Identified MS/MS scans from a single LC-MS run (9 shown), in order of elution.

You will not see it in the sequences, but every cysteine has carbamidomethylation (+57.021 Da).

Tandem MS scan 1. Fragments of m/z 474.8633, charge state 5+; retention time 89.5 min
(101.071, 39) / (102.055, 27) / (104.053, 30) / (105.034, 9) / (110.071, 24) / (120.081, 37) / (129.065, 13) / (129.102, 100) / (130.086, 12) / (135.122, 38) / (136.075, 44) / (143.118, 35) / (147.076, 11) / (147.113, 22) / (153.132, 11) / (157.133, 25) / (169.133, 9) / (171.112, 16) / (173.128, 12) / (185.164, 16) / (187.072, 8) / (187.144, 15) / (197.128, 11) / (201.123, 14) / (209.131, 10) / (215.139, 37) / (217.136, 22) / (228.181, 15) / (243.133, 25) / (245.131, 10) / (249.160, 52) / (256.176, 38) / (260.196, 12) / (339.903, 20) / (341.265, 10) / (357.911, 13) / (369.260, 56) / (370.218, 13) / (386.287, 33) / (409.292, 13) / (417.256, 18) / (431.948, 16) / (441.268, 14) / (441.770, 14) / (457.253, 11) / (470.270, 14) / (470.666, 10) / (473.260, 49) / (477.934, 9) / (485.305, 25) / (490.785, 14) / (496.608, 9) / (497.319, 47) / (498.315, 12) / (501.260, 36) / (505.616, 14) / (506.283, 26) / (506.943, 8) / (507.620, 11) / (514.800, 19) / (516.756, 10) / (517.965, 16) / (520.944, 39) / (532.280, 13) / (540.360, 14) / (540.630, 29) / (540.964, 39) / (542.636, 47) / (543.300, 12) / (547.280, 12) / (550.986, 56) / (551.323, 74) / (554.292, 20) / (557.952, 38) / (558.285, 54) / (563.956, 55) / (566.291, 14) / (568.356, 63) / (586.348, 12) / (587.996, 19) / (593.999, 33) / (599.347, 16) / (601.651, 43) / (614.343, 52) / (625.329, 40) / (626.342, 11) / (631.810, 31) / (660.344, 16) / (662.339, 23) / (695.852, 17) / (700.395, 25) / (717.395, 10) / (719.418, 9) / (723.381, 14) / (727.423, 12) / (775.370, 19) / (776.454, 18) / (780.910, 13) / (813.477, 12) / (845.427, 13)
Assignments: y1-H2O (129.102), b5 (568.356), b3 (369.260), y15³⁺ (563.956), b4²⁺ (249.160), b4 (497.319), y16³⁺ (601.651), y17³⁺ (625.329), y14³⁺ (520.944), imm. Q (101.071), b2 (256.176), b2-NH3²⁺ (120.081), y11²⁺ (631.810), imm. M (104.053), imm. E (102.055), y1 (147.113), y7 (775.370), y4 (417.256), y12²⁺ (695.852), y6 (660.344), a2 (228.181), a5 (540.360), y10²⁺ (566.291), y15²⁺ (845.427), y5 (532.280), y14²⁺ (780.910), y1-NH3 (130.086), a3 (341.265), y9²⁺ (516.756), y4²⁺ (209.131)
Best hit: RVLQALEGLKMVEKDQDGGRK
P(correct): 0.99
Bonds covered: 15 of 20

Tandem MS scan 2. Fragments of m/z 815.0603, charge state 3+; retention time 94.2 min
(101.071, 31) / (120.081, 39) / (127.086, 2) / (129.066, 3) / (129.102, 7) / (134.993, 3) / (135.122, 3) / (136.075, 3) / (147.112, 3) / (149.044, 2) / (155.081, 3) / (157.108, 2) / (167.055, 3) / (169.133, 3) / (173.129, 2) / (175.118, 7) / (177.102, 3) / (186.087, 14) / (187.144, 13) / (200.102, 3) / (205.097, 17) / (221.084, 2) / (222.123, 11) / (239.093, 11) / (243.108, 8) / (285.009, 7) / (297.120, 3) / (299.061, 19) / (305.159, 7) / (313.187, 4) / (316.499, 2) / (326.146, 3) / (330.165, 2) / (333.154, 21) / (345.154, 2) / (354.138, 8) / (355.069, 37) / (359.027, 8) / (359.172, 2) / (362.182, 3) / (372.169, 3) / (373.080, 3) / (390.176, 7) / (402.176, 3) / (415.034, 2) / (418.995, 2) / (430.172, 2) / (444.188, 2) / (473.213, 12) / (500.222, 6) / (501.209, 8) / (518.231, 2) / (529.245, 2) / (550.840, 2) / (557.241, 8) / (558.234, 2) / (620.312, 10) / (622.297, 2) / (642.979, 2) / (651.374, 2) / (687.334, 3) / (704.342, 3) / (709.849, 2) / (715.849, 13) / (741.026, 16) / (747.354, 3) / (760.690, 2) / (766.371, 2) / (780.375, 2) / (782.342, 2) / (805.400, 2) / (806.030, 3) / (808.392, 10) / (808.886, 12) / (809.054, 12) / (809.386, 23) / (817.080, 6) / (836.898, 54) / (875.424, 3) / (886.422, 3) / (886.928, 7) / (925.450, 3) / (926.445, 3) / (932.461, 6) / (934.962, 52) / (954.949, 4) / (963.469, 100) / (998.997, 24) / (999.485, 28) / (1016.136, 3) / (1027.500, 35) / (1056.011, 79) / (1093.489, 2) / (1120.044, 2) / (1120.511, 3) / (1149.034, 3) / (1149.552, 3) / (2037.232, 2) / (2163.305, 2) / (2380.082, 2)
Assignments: y21²⁺ (963.469), y24²⁺ (1056.011), y18²⁺ (836.898), y20²⁺ (934.962), imm. F (120.081), y23²⁺ (1027.500), imm. Q (101.071), y22²⁺ (998.997), parent-NH3³⁺ (809.386), b3 (333.154), b2 (205.097), internal GQ (186.087), y15²⁺ (715.849), y17²⁺ 13C (808.886), parent-H2O³⁺ (809.054), y17²⁺ (808.392), y6 (620.312), internal GQG (243.108), b6-NH3 (501.209), b7-H2O (557.241), a3 (305.159), y1 (175.118), b4 (390.176), b6-H2O (500.222), y10 (932.461), y21-NH3²⁺ (954.949), y14²⁺ (687.334), y9 (875.424), imm. Y (136.075), y12 (1120.511), b17-H2O²⁺ (747.354), internal GP (155.081), a2 (177.102), y19²⁺ (886.422), a4 (362.182), internal GA (129.066), y7-NH3 (704.342), b4-H2O (372.169), b14-H2O (1149.552), y20-NH3²⁺ (926.445), y25²⁺ (1120.044), b6 (518.231), b5-NH3 (430.172), b7-NH3 (558.234), internal GP-CO (127.086), y1-H2O (157.108)
Best hit: FGQGGAGPVGGQGPRGMGPGTPAGYGR
P(correct): 0.99
Bonds covered: 16 of 26

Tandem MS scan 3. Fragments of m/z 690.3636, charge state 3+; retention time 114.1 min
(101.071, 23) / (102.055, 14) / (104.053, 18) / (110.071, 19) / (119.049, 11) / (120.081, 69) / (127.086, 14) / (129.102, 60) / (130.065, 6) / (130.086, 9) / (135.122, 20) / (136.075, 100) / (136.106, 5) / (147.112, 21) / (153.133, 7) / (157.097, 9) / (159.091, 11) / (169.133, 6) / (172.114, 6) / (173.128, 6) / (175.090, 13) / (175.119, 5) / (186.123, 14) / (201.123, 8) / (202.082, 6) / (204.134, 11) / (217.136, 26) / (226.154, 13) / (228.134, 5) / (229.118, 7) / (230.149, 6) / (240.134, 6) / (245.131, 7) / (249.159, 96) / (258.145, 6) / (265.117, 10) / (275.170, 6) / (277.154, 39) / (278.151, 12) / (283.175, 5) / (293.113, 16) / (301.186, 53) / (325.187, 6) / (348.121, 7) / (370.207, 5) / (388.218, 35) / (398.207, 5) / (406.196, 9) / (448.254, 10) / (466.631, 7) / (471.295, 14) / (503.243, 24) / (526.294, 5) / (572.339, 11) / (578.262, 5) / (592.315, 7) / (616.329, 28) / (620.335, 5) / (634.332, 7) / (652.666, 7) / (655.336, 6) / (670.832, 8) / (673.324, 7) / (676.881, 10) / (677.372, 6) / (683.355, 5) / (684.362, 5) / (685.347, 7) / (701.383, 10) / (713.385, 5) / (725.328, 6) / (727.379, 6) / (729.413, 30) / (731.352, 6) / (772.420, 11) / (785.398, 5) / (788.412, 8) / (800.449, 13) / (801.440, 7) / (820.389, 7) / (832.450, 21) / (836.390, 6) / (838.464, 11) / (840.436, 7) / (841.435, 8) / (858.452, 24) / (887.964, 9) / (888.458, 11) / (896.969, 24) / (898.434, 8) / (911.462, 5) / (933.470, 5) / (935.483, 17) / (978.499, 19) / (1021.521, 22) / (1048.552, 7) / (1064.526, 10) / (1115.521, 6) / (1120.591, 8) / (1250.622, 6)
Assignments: imm. Y (136.075), a2 (249.159), y1-H2O (129.102), y3 (301.186), b2 (277.154), y4 (388.218), y7 (729.413), y6 (616.329), y16²⁺ (896.969), y8 (858.452), y5 (503.243), y9 (1021.521), y15²⁺ (832.450), y1 (147.112), y17²⁺ (978.499), internal YE (293.113), y2-H2O (186.123), imm. E (102.055), y2 (204.134), y16-NH3²⁺ (888.458), internal YE-CO (265.117), b3 (406.196), y16-H2O²⁺ (887.964), y1-NH3 (130.086), b14²⁺ (841.435), y10 (1120.591), b11²⁺ (670.832), internal EV-CO (201.123), b9 (1048.552), internal EV (229.118), y17³⁺ (652.666), y8-H2O (840.436), internal KT (230.149), b12²⁺ (727.379), internal KE-H2O (240.134), internal KE (258.145), y4-H2O (370.207), parent-H2O³⁺ (684.362), b16²⁺ (933.470), y3-H2O (283.175)
Best hit: LYEGKTKEVYELLDSPGK
P(correct): 0.99
Bonds covered: 13 of 17

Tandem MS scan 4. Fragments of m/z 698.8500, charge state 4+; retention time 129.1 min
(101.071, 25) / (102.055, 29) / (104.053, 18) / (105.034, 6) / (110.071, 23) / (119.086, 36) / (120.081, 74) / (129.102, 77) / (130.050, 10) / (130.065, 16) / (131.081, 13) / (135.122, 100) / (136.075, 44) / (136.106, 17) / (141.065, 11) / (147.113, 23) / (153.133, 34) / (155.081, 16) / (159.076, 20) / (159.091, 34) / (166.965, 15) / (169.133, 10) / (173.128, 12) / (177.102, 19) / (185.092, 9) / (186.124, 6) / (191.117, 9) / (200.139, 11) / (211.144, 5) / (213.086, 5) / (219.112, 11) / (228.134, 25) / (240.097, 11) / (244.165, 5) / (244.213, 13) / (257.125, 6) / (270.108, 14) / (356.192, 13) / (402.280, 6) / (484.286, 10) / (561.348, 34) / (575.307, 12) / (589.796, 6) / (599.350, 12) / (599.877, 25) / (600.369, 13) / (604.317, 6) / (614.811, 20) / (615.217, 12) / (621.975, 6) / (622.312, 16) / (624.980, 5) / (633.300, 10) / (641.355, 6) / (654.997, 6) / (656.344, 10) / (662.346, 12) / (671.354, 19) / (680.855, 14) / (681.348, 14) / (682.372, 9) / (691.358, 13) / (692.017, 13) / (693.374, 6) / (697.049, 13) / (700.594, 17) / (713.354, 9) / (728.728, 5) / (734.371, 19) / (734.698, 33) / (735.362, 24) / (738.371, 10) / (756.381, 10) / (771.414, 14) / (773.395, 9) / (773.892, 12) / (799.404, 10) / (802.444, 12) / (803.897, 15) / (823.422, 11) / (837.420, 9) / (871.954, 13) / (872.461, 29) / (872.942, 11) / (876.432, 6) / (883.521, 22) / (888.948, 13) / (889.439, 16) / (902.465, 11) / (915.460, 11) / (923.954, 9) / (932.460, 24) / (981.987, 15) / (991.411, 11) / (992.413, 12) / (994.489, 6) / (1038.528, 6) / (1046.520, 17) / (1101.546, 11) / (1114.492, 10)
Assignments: y1-H2O (129.102), imm. W (159.091), imm. E (102.055), imm. Q (101.071), y20²⁺ (932.460), y1 (147.113), b2 (159.076), imm. M (104.053), y20³⁺ 13C (622.312), y17²⁺ (803.897), y21²⁺ (981.987), b3-H2O (270.108), y15²⁺ (680.855), y19²⁺ (888.948), a2 (131.081), y6 (575.307), y7 (662.346), y12-NH3 (1101.546), b2-H2O (141.065), y16²⁺ (738.371), y24³⁺ (773.395), y20-NH3²⁺ (923.954), y2-H2O (186.124), y9 (876.432), y20³⁺ (621.975), y21³⁺ (654.997)
Best hit: ASEWVQQVSGLMDGKGGGKDVSAQATGK at M+1
P(correct): 0.90
Bonds covered: 12 of 27

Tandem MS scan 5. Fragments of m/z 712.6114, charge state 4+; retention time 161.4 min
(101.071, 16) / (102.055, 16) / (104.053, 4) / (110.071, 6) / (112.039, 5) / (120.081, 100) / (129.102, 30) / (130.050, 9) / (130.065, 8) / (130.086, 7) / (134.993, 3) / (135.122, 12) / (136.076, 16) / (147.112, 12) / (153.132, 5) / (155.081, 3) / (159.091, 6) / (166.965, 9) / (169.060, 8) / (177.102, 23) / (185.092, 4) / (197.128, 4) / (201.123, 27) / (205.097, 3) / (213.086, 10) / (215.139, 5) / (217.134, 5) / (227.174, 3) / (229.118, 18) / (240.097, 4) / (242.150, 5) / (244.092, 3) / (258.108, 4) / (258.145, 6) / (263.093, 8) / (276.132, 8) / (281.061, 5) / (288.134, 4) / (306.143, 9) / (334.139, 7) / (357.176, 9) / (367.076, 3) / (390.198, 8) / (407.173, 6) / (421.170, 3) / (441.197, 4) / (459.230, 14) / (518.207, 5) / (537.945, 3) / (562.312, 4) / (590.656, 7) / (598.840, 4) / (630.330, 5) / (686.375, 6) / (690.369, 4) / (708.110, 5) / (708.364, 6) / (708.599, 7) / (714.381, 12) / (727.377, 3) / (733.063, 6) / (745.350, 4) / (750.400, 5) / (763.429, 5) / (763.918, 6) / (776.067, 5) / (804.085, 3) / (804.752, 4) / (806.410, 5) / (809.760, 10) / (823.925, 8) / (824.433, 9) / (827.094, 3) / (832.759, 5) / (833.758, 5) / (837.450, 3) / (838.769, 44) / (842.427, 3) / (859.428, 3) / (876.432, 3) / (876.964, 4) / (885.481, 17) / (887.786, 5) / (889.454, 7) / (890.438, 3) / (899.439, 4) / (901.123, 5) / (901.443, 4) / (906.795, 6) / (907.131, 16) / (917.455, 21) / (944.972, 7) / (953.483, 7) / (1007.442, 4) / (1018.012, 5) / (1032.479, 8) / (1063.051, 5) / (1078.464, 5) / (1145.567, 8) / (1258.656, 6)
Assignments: imm. F (120.081), y21³⁺ (838.769), y1-H2O (129.102), internal SL (201.123), internal GF-CO (177.102), y14²⁺ (885.481), imm. Y (136.076), a1 (102.055), y23³⁺ 13C (907.131), y1 (147.112), y20³⁺ (809.760), b1 (130.050), a3 (306.143), b2-H2O (169.060), y3 (390.198), y14³⁺ (590.656), b3 (334.139), y1-NH3 (130.086), parent-H2O⁴⁺ 13C (708.364), y18³⁺ (733.063), y2-H2O (258.145), y23³⁺ (906.795), y12²⁺ (763.429), y22³⁺ (887.786), parent-H2O⁴⁺ (708.110), y9²⁺ (598.840), b9 (1007.442), y14-NH3²⁺ (876.964), internal GF (205.097), b4 (421.170), internal NE (244.092)
Best hit: [+42.0106]-SGFSTEERAAPFSLEYRVFLKNEK
P(correct): 0.99
Bonds covered: 11 of 23

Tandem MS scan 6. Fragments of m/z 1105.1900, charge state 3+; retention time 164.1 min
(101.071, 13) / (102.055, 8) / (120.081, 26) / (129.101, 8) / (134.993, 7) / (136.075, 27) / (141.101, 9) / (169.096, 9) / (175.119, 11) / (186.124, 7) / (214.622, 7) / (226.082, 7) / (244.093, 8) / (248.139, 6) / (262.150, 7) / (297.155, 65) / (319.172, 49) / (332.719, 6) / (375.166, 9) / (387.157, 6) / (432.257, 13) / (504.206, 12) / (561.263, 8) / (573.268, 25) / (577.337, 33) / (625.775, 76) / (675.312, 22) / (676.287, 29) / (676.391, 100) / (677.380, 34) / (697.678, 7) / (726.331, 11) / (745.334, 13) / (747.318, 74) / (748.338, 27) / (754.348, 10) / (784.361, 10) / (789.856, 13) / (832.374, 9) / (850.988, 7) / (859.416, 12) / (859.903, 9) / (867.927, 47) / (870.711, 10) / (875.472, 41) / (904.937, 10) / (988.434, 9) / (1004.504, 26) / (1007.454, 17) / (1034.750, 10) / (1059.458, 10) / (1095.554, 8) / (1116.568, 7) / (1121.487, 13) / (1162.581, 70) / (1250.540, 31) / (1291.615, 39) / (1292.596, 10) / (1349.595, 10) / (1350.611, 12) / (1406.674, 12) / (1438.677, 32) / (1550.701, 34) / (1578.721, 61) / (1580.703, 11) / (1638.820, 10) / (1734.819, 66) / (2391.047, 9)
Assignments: y6 (676.391), b10²⁺ (625.775), y11 (1162.581), y16 (1734.819), internal PAQ (297.155), b14 (1578.721), y3 (319.172), y16²⁺ (867.927), y8 (875.472), y12 (1291.615), y13 (1438.677), b10 (1250.540), imm. Y (136.075), y9 (1004.504), imm. F (120.081), internal PAQFE (573.268), b11²⁺ (675.312), b8 (1007.454), imm. Q (101.071), b14²⁺ (789.856), b9 (1121.487), y4 (432.257), b13-H2O²⁺ (745.334), y16-NH3²⁺ (859.416), internal PYNE (504.206), y1 (175.119), b11 (1349.595), b13²⁺ (754.348), internal AP (169.096), internal AP-CO (141.101), internal PYN (375.166), internal QD (244.093), imm. E (102.055), b9²⁺ (561.263), y2 (262.150)
Best hit: REFQDAPYNEVTGAPAQFEGTEQAPFLGSR at M+1
P(correct): 0.90
Bonds covered: 16 of 29

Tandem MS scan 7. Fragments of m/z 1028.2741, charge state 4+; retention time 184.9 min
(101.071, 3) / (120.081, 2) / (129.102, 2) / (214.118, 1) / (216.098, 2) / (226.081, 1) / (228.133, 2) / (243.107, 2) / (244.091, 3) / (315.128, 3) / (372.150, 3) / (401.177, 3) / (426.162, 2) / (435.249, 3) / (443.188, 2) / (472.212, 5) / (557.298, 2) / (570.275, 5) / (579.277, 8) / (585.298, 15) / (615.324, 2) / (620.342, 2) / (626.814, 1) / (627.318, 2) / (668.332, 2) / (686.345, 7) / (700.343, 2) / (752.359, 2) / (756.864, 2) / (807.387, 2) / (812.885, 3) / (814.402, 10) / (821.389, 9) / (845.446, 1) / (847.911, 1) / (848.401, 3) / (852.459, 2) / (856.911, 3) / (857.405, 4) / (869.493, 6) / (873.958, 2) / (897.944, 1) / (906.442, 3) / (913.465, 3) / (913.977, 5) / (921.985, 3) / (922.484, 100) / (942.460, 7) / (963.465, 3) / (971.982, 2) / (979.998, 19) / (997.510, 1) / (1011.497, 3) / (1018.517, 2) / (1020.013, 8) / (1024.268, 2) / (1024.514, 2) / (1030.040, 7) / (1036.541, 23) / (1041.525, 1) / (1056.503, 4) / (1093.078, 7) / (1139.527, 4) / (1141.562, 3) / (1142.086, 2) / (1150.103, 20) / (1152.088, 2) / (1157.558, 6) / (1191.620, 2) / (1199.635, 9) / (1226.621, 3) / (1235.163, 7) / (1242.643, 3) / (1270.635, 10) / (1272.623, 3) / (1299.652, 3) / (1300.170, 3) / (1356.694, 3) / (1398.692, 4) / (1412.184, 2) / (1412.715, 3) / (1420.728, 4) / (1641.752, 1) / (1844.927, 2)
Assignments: y17²⁺ (922.484), y19²⁺ (1036.541), y21²⁺ (1150.103), y18²⁺ (979.998), b5 (585.298), b11 (1270.635), b7 (814.402), y22²⁺ (1199.635), b14²⁺ (821.389), b10²⁺ (579.277), b18²⁺ (1020.013), y23²⁺ (1235.163), y20²⁺ (1093.078), b6 (686.345), b8 (942.460), b10 (1157.558), y8 (869.493), b10-H2O²⁺ (570.275), b4 (472.212), y17-NH3²⁺ (913.977), y26²⁺ (1420.728), b12 (1398.692), b9 (1056.503), b18-NH3²⁺ (1011.497), b3 (401.177), y25²⁺ (1356.694), imm. Q (101.071), b15-NH3²⁺ (848.401), a11 (1242.643), b14-NH3²⁺ (812.885), b15²⁺ (856.911), internal QNE (372.150), internal NE (244.091), b16²⁺ (906.442), y8²⁺ (435.249), b17²⁺ (963.465), internal NEA (315.128), internal QN (243.107), internal NL (228.133), y8-NH3 (852.459), a5 (557.298), y16²⁺ (873.958), internal QNEA (443.188), y17³⁺ (615.324), internal NT (216.098), b6-H2O (668.332), y11²⁺ (620.342), internal NE-H2O (226.081), b15-H2O²⁺ (847.911), y15²⁺ (845.446), internal VN (214.118), b11-H2O²⁺ (626.814)
Best hit: REDAITQQNTIQNEAVNLLDPGSSYLLQEPPRTVSGR
P(correct): 0.99
Bonds covered: 21 of 36

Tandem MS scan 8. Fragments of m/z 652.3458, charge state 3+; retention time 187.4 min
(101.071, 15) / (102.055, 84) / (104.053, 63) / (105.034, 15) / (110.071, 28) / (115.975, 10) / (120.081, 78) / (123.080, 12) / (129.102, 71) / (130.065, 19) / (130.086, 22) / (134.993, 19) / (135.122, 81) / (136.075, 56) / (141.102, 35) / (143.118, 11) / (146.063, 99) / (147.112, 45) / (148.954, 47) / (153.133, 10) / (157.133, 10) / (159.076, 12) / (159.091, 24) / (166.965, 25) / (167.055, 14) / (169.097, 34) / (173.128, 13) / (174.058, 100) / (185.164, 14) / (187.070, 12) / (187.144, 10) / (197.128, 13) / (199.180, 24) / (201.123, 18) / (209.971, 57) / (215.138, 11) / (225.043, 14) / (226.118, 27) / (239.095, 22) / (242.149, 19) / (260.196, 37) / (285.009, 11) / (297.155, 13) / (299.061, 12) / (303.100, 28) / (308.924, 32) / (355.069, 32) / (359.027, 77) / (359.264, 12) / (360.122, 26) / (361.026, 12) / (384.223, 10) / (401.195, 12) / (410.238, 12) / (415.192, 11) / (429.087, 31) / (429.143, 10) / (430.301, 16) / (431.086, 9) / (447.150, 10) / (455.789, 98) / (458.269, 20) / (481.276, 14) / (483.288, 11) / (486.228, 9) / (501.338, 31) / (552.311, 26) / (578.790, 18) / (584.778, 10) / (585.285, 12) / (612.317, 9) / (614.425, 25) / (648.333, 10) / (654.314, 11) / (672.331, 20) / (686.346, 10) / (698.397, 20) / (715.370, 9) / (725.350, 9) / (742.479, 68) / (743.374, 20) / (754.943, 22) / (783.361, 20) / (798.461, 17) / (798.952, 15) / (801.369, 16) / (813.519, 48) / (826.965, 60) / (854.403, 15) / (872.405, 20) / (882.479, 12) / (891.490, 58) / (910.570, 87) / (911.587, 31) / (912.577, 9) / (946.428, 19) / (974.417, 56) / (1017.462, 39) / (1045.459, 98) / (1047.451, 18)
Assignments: b1 (174.058), a1 (146.063), b9 (1045.459), y10²⁺ (455.789), y10 (910.570), imm. E (102.055), y1-H2O (129.102), y8 (742.479), imm. M (104.053), y17²⁺ (826.965), y18²⁺ (891.490), b8 (974.417), y9 (813.519), y1 (147.112), a9 (1017.462), y2 (260.196), internal AP-CO (141.102), internal AP (169.097), y5 (501.338), b2 (303.100), internal PAG (226.118), b3 (360.122), y6 (614.425), y15²⁺ (754.943), y1-NH3 (130.086), y14²⁺ (698.397), internal GAL (242.149), a8 (946.428), internal SL (201.123), y16²⁺ (798.461), y4 (430.301), internal PAGALA (481.276), internal SL-CO (173.128), internal APAG (297.155), internal EG (187.070), y3 (359.264), internal EG-CO (159.076), internal PAGAL (410.238), y18-H2O²⁺ (882.479), internal ERE (415.192), b4-H2O (429.143), b4 (447.150), internal EREA (486.228)
Best hit: [+42.0106]-MEGSLEREAPAGALAAVLK
P(correct): 0.99
Bonds covered: 15 of 18

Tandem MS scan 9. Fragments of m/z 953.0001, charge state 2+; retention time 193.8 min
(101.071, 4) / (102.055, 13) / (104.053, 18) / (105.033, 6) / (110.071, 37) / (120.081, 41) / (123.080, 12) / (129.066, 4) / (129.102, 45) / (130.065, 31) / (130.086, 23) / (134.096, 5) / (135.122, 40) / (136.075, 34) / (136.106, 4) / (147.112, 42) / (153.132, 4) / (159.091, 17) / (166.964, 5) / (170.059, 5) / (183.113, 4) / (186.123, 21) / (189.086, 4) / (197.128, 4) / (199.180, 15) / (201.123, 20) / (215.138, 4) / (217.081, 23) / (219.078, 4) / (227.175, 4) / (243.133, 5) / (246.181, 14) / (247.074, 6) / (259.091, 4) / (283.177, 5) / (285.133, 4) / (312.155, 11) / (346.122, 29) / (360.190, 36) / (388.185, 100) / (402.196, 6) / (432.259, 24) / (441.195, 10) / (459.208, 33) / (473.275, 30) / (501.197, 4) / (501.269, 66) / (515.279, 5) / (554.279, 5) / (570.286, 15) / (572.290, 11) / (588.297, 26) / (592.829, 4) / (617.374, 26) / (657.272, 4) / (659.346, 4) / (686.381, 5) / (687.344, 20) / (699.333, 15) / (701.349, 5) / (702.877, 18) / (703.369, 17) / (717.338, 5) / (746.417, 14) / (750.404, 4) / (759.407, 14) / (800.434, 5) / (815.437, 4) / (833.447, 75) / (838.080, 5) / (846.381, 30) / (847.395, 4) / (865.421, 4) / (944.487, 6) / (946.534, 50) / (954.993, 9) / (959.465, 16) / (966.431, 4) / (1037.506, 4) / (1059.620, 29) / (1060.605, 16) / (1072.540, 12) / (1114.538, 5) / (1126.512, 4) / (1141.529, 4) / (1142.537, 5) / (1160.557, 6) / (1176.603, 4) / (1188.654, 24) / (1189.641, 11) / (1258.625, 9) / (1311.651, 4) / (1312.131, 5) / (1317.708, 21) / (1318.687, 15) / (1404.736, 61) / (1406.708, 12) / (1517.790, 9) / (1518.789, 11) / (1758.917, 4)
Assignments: b3 (388.185), y7 (833.447), b4 (501.269), y12 (1404.736), y8 (946.534), y1-H2O (129.102), y1 (147.112), a3 (360.190), imm. Y (136.075), internal ISEE (459.208), a4 (473.275), b7 (846.381), y9 (1059.620), internal SEE (346.122), y5 (617.374), b5 (588.297), y10 (1188.654), y3 (432.259), y1-NH3 (130.086), internal SE (217.081), y11 (1317.708), internal GK (186.123), internal IS (201.123), y12²⁺ (702.877), imm. W (159.091), b8 (959.465), b6-H2O (699.333), internal II-CO (199.180), b5-H2O (570.286), y6 (746.417), y13²⁺ (759.407), y2 (246.181), imm. E (102.055), b9 (1072.540), internal SEGK (402.196), parent-NH3²⁺ (944.487), internal EL (243.133), b6 (717.338), internal II (227.175), y11²⁺ (659.346), internal IS-H2O (183.113), internal SE-CO (189.086), b15 (1758.917), internal EE (259.091), imm. Q (101.071), y13-H2O²⁺ (750.404), internal EL-CO (215.138), y7-H2O (815.437)
Best hit: [-17.0265]-QYIISEELISEGKWVK
P(correct): 0.99
Bonds covered: 12 of 15

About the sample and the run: The sample analysed here came from Homo sapiens. Proteins were digested with trypsin. Precursors were fragmented using HCD.